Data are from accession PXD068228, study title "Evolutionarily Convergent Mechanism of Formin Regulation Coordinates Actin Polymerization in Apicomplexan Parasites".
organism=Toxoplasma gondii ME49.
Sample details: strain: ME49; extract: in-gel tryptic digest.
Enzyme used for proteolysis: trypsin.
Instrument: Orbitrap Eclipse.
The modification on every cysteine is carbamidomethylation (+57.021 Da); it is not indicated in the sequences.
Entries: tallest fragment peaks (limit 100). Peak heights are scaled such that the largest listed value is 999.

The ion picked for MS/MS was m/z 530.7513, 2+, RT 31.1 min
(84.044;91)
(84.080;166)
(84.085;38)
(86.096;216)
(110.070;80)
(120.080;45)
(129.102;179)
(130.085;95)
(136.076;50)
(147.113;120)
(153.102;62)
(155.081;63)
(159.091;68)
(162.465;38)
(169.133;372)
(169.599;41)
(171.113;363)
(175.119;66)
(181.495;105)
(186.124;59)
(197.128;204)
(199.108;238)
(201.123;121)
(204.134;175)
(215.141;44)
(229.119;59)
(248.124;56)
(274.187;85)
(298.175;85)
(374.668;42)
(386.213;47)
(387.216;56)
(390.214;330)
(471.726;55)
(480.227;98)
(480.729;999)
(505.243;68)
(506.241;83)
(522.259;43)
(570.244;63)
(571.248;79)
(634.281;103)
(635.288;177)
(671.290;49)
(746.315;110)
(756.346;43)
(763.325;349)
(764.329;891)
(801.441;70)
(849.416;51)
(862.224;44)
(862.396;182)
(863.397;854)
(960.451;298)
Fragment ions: y1 +K (147.11), y2 +G (204.13), y3 +W (390.21), y4 +D (505.24), y5 +E (634.28), y6 +E (763.33), y7 +V (862.40), y8++ +P (480.23), b2 +TP (199.11), b3 +V (298.18), b6 +EED (671.29), y1-H2O (129.10), y1-NH3 (130.09), y2-H2O (186.12), a2 (171.11), int. PVEED (570.24), imm E-H2O (84.04), imm K-NH3 (84.08), imm W (159.09)
Peptide: TPVEEDWGK
Match probability: 99%
Mods: none
Elemental formula: C47H69N11O17
Calculated mass: 1059.4873 Da
Precursor mass error: +0.7 ppm
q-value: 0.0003
From protein: poly(ADP-ribose) glycohydrolase (TGME49_280380, A0A125YTH0)
Taxon: Toxoplasma gondii
Precursor neutral mass: 1059.488 Da